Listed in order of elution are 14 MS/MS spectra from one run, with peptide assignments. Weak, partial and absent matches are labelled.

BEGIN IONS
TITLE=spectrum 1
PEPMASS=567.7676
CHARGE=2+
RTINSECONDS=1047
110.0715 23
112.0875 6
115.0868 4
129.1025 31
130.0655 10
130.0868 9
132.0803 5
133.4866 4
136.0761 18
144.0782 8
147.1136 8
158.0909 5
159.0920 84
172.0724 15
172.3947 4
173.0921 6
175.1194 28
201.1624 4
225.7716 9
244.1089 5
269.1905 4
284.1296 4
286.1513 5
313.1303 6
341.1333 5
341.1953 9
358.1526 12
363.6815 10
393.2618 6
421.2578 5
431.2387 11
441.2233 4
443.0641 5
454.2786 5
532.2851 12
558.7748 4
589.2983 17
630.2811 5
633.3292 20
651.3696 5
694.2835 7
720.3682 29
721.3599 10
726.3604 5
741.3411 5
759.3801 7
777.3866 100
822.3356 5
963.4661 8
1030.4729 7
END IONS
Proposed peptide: NGWGSTTGAQR (very strong, 99%)
Explained intensity: 57%; Bonds covered: 7 of 10; Order taken from the database: N1-G2, G8-Q10
Annotation: {"Imm-R-NH3": 112.0875, "a2": 144.0782, "y1-NH3": 158.0909, "Imm-W": 159.0920, "b2": 172.0724, "y1": 175.1194, "internal GW": 244.1089, "y2-NH3": 286.1513, "b3": 358.1526, "y4": 431.2387, "y5": 532.2851, "y6": 633.3292, "y7": 720.3682, "y8-H2O": 759.3801, "y8": 777.3866, "y9": 963.4661}

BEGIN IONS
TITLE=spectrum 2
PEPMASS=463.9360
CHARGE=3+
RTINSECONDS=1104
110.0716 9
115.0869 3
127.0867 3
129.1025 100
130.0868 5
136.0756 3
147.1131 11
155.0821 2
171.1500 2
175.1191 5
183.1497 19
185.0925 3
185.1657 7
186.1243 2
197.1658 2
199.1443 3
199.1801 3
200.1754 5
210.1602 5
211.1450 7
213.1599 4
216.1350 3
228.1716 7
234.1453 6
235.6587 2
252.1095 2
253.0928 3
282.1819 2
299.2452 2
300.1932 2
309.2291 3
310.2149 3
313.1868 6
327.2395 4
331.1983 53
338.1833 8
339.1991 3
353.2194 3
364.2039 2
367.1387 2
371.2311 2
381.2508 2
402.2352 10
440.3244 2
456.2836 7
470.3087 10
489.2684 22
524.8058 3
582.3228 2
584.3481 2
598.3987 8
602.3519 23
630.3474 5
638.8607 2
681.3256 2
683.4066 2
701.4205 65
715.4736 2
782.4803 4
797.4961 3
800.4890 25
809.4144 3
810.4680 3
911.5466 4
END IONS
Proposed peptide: ILDHNAQKPVVR (strong, 90%)
Explained intensity: 12%; Bonds covered: 8 of 11; Order taken from the database: A6-Q7, P9-V11
Annotation: {"Imm-H": 110.0716, "y1": 175.1191, "a2": 199.1801, "y4(2+)": 235.6587, "y8(2+)": 456.2836, "y4": 470.3087, "y9(2+)": 524.8058, "y10(2+)": 582.3228, "y5": 598.3987, "y11-NH3(2+)": 630.3474, "y11(2+)": 638.8607, "y7": 797.4961, "y8": 911.5466}
Looks chimeric with: KVVISAPSK (2+, m/z 464.79): y1 147.1131, b2 228.1716, y2 234.1453, b3 327.2395, y3 331.1983, y4 402.2352, b4 440.3244, y5 489.2684, y6 602.3519, y7 701.4205, b8 782.4803, y8 800.4890

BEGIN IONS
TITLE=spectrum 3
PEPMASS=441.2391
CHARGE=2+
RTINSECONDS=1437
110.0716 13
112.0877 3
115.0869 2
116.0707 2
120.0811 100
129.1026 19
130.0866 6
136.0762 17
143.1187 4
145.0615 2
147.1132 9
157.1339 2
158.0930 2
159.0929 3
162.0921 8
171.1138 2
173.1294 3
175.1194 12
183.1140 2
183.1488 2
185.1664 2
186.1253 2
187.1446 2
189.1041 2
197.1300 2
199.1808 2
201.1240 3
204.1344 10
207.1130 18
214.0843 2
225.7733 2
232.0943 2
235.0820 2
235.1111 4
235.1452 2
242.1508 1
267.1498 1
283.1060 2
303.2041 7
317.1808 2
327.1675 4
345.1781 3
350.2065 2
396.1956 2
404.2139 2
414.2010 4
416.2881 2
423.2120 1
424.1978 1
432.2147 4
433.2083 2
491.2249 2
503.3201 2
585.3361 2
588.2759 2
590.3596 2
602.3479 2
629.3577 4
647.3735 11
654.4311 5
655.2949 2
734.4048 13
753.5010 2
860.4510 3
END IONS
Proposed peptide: FSGSSLVGK (very strong, 99%)
Explained intensity: 62%; Bonds covered: 8 of 8; Order taken from the database: none
Annotation: {"Imm-F": 120.0811, "y1-H2O": 129.1026, "y1-NH3": 130.0866, "internal SG": 145.0615, "y1": 147.1132, "internal SL-CO": 173.1294, "internal SL-H2O": 183.1140, "y2-H2O": 186.1253, "internal SL": 201.1240, "y2": 204.1344, "a2": 207.1130, "internal SGS-H2O": 214.0843, "internal SGS": 232.0943, "b2": 235.1111, "y3": 303.2041, "internal GSSL": 345.1781, "y4": 416.2881, "y5": 503.3201, "y6": 590.3596, "y7-H2O": 629.3577, "y7": 647.3735, "y8": 734.4048}

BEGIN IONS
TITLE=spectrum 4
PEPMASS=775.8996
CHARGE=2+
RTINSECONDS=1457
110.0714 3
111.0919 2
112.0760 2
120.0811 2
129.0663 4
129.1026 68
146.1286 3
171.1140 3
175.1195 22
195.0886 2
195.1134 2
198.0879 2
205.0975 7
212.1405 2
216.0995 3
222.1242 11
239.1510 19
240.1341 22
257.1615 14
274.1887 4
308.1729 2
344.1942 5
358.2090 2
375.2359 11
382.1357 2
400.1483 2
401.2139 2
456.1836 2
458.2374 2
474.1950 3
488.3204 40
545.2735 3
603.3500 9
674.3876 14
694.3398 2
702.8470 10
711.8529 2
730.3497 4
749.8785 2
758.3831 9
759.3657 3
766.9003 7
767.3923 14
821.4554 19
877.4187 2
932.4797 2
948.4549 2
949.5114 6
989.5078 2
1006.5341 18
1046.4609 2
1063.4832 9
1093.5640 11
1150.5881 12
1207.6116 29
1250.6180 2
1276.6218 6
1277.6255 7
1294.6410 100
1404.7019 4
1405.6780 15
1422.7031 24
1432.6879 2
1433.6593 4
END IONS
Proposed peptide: KQSGGSGQFADITVR (very strong, 99%)
Explained intensity: 77%; Bonds covered: 14 of 14; Order taken from the database: none
Annotation: {"Imm-F": 120.0811, "y1": 175.1195, "internal QS-H2O": 198.0879, "internal QS": 216.0995, "b2-H2O": 239.1510, "b2-NH3": 240.1341, "b2": 257.1615, "y2": 274.1887, "b3": 344.1942, "y3-NH3": 358.2090, "y3": 375.2359, "b4": 401.2139, "b5": 458.2374, "y4": 488.3204, "b6": 545.2735, "y5": 603.3500, "y6": 674.3876, "y14-H2O(2+)": 702.8470, "y14(2+)": 711.8529, "b8": 730.3497, "p-H2O(2+)": 766.9003, "p-NH3(2+)": 767.3923, "y7": 821.4554, "b9": 877.4187, "y8-NH3": 932.4797, "b10": 948.4549, "y8": 949.5114, "y9-NH3": 989.5078, "y9": 1006.5341, "b11-NH3": 1046.4609, "b11": 1063.4832, "y10": 1093.5640, "y11": 1150.5881, "y12": 1207.6116, "y13-H2O": 1276.6218, "b13": 1277.6255, "y13": 1294.6410, "y14-H2O": 1404.7019, "y14-NH3": 1405.6780, "y14": 1422.7031}

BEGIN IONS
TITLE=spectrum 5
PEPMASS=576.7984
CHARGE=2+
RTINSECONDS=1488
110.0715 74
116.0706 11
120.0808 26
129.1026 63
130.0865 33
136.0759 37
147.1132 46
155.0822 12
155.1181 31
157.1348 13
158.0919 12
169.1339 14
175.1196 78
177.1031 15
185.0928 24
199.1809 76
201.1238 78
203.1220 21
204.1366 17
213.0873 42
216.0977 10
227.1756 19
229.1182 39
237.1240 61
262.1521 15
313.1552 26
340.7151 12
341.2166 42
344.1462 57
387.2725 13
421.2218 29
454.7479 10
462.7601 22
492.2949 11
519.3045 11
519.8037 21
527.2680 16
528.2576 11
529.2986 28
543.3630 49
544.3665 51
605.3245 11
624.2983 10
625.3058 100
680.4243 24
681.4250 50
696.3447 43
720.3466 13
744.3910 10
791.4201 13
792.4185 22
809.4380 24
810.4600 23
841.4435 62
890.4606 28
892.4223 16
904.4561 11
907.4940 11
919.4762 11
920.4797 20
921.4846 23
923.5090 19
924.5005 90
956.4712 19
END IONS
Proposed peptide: VPDPTNPVEGK (strong, 90%)
Explained intensity: 18%; Bonds covered: 7 of 10; Order taken from the database: T5-N6, P7-E9
Annotation: {"y1-H2O": 129.1026, "y1-NH3": 130.0865, "y1": 147.1132, "a2": 169.1339, "y2": 204.1366, "y8(2+)": 421.2218, "y10(2+)": 527.2680, "y5": 529.2986, "b6": 624.2983, "y7": 744.3910, "y8": 841.4435, "y9": 956.4712}

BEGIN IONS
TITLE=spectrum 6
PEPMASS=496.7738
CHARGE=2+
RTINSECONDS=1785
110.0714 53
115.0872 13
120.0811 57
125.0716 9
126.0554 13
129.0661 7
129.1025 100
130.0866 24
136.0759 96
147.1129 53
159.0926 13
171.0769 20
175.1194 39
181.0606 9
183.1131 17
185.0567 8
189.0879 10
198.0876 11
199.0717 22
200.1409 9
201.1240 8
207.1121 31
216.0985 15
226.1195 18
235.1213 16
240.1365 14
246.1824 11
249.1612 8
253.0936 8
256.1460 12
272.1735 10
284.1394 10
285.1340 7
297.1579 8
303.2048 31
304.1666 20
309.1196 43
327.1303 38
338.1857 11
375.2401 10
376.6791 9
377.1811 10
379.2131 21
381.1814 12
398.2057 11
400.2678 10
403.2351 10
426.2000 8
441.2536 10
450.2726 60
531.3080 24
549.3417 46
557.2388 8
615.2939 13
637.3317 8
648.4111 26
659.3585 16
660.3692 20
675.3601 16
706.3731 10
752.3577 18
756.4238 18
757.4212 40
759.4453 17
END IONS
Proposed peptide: ESQVVFGVK (very strong, 99%)
Explained intensity: 39%; Bonds covered: 6 of 8; Order taken from the database: E1-Q3
Annotation: {"Imm-F": 120.0811, "y1-H2O": 129.1025, "y1-NH3": 130.0866, "y1": 147.1129, "a2": 189.0879, "b2-H2O": 199.0717, "y2": 246.1824, "y3": 303.2048, "internal VFG": 304.1666, "b3-H2O": 327.1303, "internal VVFG": 403.2351, "b4-H2O": 426.2000, "y4": 450.2726, "y5": 549.3417, "y6": 648.4111, "y7-NH3": 759.4453}

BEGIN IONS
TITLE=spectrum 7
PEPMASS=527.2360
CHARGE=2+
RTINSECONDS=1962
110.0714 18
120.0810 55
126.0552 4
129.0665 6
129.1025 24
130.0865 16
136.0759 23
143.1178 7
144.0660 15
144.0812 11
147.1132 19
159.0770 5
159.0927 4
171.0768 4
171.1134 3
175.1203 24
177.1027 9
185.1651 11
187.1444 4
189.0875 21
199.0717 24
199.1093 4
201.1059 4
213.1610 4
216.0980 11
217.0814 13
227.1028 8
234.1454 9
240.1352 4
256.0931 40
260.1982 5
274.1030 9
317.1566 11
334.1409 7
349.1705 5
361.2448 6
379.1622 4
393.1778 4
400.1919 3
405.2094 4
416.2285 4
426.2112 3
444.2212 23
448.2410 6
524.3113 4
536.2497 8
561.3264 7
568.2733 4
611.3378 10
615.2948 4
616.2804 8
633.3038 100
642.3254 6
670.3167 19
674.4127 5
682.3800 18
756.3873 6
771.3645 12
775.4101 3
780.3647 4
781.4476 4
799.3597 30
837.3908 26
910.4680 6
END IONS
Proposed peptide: DTGFPMTER (very strong, 99%)
Explained intensity: 46%; Bonds covered: 6 of 8; Order taken from the database: D1-T2, T7-E8
Annotation: {"Imm-F": 120.0810, "internal TG": 159.0770, "y1": 175.1203, "a2": 189.0875, "b2-H2O": 199.0717, "b2": 217.0814, "b3-H2O": 256.0931, "b3": 274.1030, "y5(2+)": 317.1566, "y3": 405.2094, "y4": 536.2497, "y5-H2O": 615.2948, "y5-NH3": 616.2804, "y5": 633.3038, "y6": 780.3647, "y7": 837.3908}

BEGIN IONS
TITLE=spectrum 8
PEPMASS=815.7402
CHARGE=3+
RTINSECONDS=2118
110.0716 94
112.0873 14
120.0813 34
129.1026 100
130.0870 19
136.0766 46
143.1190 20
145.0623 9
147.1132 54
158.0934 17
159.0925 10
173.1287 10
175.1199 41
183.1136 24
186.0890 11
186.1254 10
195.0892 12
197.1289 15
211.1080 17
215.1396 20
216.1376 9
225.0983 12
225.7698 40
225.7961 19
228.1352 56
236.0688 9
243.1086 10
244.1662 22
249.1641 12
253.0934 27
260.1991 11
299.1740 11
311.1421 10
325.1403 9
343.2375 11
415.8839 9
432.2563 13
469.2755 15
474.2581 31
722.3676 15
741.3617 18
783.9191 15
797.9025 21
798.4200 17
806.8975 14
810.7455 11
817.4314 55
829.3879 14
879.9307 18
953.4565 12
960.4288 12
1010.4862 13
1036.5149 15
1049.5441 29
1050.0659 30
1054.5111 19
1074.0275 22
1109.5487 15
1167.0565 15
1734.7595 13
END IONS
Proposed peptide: INAGANFYIVGRDPAGMSHPTEK (strong, 90%)
Explained intensity: 47%; Bonds covered: 8 of 22; Order taken from the database: I1-N2, G4-Y8, V10-D13, P14-G16, M17-H19, P20-E22
Annotation: {"Imm-H": 110.0716, "Imm-R-NH3": 112.0873, "Imm-F": 120.0813, "y1-H2O": 129.1026, "y1-NH3": 130.0870, "Imm-Y": 136.0766, "y1": 147.1132, "b2-NH3": 211.1080, "b2": 228.1352, "internal NAG": 243.1086, "b3": 299.1740, "y4": 474.2581, "y14(2+)": 741.3617, "y15(2+)": 797.9025, "y7": 829.3879, "y19-H2O(2+)": 1036.5149, "y10": 1054.5111, "y20(2+)": 1074.0275, "y21(2+)": 1109.5487}

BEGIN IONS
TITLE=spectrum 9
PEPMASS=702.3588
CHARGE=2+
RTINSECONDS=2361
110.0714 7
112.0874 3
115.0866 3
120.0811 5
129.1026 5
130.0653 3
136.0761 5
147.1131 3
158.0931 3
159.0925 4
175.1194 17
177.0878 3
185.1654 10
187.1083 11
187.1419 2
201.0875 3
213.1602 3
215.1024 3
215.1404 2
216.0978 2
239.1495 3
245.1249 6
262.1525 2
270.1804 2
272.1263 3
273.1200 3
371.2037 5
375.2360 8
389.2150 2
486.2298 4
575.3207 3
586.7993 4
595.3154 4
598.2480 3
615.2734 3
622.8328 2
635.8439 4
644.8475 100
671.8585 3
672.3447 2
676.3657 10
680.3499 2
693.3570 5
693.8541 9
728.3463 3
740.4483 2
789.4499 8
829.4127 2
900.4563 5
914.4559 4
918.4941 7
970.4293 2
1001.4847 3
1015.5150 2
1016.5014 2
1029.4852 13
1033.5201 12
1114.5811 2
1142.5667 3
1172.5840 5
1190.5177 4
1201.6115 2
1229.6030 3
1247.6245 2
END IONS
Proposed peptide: DVRDEITAEISR (very strong, 99%)
Explained intensity: 75%; Bonds covered: 11 of 11; Order taken from the database: none
Annotation: {"Imm-R-NH3": 112.0874, "y1-NH3": 158.0931, "y1": 175.1194, "a2": 187.1083, "internal AE": 201.0875, "b2": 215.1024, "internal IT": 215.1404, "y2-NH3": 245.1249, "y2": 262.1525, "b3": 371.2037, "y3": 375.2360, "b4": 486.2298, "y5": 575.3207, "y10-NH3(2+)": 586.7993, "y10(2+)": 595.3154, "b5-NH3": 598.2480, "b5": 615.2734, "y11-H2O(2+)": 635.8439, "y11(2+)": 644.8475, "y6": 676.3657, "p-H2O(2+)": 693.3570, "p-NH3(2+)": 693.8541, "b6": 728.3463, "y7": 789.4499, "b7": 829.4127, "b8": 900.4563, "y8": 918.4941, "y9-H2O": 1015.5150, "y9-NH3": 1016.5014, "b9": 1029.4852, "y9": 1033.5201, "a10": 1114.5811, "b10": 1142.5667, "y10-NH3": 1172.5840, "a11": 1201.6115, "b11": 1229.6030}

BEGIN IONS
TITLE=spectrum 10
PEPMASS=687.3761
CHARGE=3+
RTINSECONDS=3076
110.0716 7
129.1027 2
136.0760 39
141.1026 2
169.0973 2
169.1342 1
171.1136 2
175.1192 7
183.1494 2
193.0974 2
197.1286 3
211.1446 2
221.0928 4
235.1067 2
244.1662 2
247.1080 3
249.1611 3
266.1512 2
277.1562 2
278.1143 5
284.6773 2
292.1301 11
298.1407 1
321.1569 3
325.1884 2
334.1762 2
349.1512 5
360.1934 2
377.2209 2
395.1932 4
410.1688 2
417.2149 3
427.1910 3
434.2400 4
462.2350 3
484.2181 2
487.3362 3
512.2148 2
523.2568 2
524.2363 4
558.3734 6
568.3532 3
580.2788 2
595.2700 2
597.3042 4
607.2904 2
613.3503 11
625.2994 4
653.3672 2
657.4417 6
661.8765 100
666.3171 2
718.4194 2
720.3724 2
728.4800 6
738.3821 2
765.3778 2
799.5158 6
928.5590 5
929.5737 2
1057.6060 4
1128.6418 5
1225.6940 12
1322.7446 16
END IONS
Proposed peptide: LGYGAYIPPAEEAAVAALKR (very strong, 99%)
Explained intensity: 85%; Bonds covered: 15 of 19; Order taken from the database: L1-G2, G4-A5, A17-K19
Annotation: {"Imm-Y": 136.0760, "internal PA-CO": 141.1026, "internal PA": 169.0973, "b2": 171.1136, "y1": 175.1192, "internal IP-CO": 183.1494, "internal GY-CO": 193.0974, "internal IP": 211.1446, "internal GY": 221.0928, "internal AY": 235.1067, "internal YI-CO": 249.1611, "internal PPA": 266.1512, "internal YI": 277.1562, "internal GYG": 278.1143, "internal YGA": 292.1301, "internal PAE": 298.1407, "b3": 334.1762, "internal GYGA": 349.1512, "internal PPAE": 395.1932, "a5": 434.2400, "b5": 462.2350, "y4": 487.3362, "internal PPAEE": 524.2363, "y5": 558.3734, "internal PPAEEA": 595.2700, "a6": 597.3042, "b6-H2O": 607.2904, "y12(2+)": 613.3503, "b6": 625.2994, "y13-NH3(2+)": 653.3672, "y6": 657.4417, "y13(2+)": 661.8765, "y14(2+)": 718.4194, "b7-H2O": 720.3724, "y7": 728.4800, "b7": 738.3821, "y8": 799.5158, "y9": 928.5590, "y10": 1057.6060, "y11": 1128.6418, "y12": 1225.6940, "y13": 1322.7446}

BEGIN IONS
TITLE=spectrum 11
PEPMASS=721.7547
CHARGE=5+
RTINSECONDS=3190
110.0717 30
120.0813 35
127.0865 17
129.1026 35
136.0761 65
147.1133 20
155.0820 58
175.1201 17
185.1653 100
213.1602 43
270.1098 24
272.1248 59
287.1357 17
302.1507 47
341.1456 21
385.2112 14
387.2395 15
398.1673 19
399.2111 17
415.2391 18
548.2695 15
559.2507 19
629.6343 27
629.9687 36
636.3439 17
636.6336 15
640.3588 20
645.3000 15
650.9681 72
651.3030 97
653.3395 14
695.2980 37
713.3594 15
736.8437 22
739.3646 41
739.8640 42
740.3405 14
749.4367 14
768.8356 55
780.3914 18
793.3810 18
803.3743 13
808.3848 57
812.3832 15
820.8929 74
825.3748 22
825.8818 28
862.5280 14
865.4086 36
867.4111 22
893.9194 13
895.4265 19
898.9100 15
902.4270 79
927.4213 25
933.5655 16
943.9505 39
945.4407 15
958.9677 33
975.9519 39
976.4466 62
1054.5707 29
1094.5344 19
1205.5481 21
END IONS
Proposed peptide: IHEEEGIGPDQLVGDVLYYGDNHSEVVQLHSR (strong, 90%)
Explained intensity: 46%; Bonds covered: 14 of 31; Order taken from the database: I1-G6, P9-Q11, L12-V13, G14-V16, G20-D21, N22-H23, S24-V27, Q28-L29, H30-S31
Annotation: {"Imm-H": 110.0717, "Imm-Y": 136.0761, "y1": 175.1201, "internal GPD": 270.1098, "internal VGD": 272.1248, "internal PDQ": 341.1456, "internal LVGD": 385.2112, "internal GPDQ": 398.1673, "y3": 399.2111, "y5": 640.3588, "b12-NH3(2+)": 651.3030, "y11(2+)": 653.3395, "b6": 695.2980, "y13(2+)": 739.3646, "y13(2+) iso1": 739.8640, "a7": 780.3914, "b7": 808.3848, "y14-NH3(2+)": 812.3832, "y14(2+)": 820.8929, "b8": 865.4086, "y15-NH3(2+)": 893.9194, "y15(2+)": 902.4270, "y16(2+)": 958.9677, "y9": 1054.5707, "y19(2+)": 1094.5344, "b11": 1205.5481}

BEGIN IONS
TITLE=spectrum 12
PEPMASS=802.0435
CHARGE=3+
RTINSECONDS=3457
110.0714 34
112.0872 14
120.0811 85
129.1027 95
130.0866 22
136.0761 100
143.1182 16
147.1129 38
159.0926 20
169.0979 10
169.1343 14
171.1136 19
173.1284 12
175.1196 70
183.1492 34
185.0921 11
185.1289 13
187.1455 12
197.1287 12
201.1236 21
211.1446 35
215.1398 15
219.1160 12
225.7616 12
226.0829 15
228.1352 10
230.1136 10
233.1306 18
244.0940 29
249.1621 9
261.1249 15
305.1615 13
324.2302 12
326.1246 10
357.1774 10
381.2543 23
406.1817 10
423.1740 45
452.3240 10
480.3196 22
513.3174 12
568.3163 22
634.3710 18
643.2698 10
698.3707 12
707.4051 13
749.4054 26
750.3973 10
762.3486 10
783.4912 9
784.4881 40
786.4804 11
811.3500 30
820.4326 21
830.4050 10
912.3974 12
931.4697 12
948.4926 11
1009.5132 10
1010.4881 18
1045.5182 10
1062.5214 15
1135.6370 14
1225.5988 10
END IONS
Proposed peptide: QDISSFESGDIYNQADAAGFIR (strong, 90%)
Explained intensity: 30%; Bonds covered: 7 of 21; Order taken from the database: Q1-D2, S4-I11, Y12-N13, A15-D16, A17-I21
Annotation: {"Imm-R-NH3": 112.0872, "Imm-F": 120.0811, "Imm-Y": 136.0761, "y1": 175.1196, "b2-H2O": 226.0829, "b2": 244.0940, "b3": 357.1774, "y6": 634.3710, "y8": 820.4326, "y9-NH3": 931.4697, "y9": 948.4926, "y10-NH3": 1045.5182, "y11": 1225.5988}

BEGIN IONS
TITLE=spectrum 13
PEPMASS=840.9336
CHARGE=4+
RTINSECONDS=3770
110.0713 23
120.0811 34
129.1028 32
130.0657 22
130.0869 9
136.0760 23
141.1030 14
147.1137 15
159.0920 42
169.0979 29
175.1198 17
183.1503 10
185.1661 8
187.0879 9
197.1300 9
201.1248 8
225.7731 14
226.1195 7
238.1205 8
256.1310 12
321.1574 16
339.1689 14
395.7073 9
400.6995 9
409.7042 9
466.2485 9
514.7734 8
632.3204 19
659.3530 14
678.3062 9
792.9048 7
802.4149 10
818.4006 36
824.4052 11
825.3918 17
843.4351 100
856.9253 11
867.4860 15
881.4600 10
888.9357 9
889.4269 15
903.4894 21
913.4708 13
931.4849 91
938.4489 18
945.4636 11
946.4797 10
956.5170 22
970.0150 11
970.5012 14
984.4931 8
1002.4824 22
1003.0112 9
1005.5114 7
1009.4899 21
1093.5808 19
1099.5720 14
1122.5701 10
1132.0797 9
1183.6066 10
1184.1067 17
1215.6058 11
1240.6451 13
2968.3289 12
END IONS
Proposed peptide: RVM[+15.9949]QTWLPASTALLEMM[+15.9949]IYHLPSPSTAQR (weak, 50%); or RVM[+15.9949]QTWLPASTALLEM[+15.9949]MIYHLPSPSTAQR (weak, 40%)
The doubt is over which residue is modified.
Annotation (top candidate): {"Imm-H": 110.0713, "b2-NH3(2+)": 120.0811, "Imm-Y": 136.0760, "internal PA-CO": 141.1030, "Imm-W": 159.0920, "internal PA": 169.0979, "y1": 175.1198, "internal PAS-H2O": 238.1205, "internal PAS": 256.1310, "b6-H2O(2+)": 400.6995, "b6(2+)": 409.7042, "b7(2+)": 466.2485, "b8(2+)": 514.7734, "b5": 632.3204, "y6": 659.3530, "b6": 818.4006, "y14(2+)": 824.4052, "y8": 843.4351, "y15-CH4SO(2+)": 856.9253, "b7-CH4SO": 867.4860, "y15(2+)": 888.9357, "a7": 903.4894, "b7-H2O": 913.4708, "b7": 931.4849, "y16(2+)": 945.4636, "y9": 956.5170, "y10": 1093.5808, "b9": 1099.5720, "y20-H2O(2+)": 1122.5701, "y22(2+)": 1215.6058}

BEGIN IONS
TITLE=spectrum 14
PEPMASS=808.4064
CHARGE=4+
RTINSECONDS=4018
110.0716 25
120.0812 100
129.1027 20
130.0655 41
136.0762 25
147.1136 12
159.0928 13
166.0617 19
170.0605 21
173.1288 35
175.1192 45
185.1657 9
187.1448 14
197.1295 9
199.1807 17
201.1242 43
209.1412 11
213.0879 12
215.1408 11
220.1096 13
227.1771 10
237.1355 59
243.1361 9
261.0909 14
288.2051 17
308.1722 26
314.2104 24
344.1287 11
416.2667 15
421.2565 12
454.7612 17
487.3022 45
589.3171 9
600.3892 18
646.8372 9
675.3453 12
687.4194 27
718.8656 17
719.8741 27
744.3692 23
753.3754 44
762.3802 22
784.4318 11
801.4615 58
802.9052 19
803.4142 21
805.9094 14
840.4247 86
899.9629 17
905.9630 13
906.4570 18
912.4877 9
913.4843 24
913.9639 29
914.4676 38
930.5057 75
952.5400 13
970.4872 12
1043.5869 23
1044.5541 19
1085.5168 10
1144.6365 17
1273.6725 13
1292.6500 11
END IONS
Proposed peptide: VHALTDGRDVLDGSSVGFMETLENSLAQLR (very strong, 99%)
Explained intensity: 73%; Bonds covered: 21 of 29; Order taken from the database: V1-H2, T5-L11, V16-G17
Annotation: {"Imm-H": 110.0716, "Imm-F": 120.0812, "internal SL-CO": 173.1288, "y1": 175.1192, "internal LT-CO": 187.1448, "internal LT-H2O": 197.1295, "internal SL": 201.1242, "a2": 209.1412, "internal LT": 215.1408, "b2": 237.1355, "internal LE": 243.1361, "internal ME": 261.0909, "y2": 288.2051, "b3": 308.1722, "y3": 416.2667, "b4": 421.2565, "y4": 487.3022, "b11(2+)": 589.3171, "y5": 600.3892, "b12(2+)": 646.8372, "b13(2+)": 675.3453, "y6": 687.4194, "b14(2+)": 718.8656, "b15-H2O(2+)": 753.3754, "b15(2+)": 762.3802, "y7-NH3": 784.4318, "y7": 801.4615, "b16-H2O(2+)": 802.9052, "b16-H2O(2+) iso1": 803.4142, "b17(2+)": 840.4247, "y8-H2O": 912.4877, "y8-NH3": 913.4843, "b18(2+)": 913.9639, "b18(2+) iso1": 914.4676, "y8": 930.5057, "b19-H2O(2+)": 970.4872, "y9": 1043.5869, "b21-H2O(2+)": 1085.5168, "y10": 1144.6365, "y11": 1273.6725, "b12": 1292.6500}

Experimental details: Digested with trypsin. Fragmentation = HCD.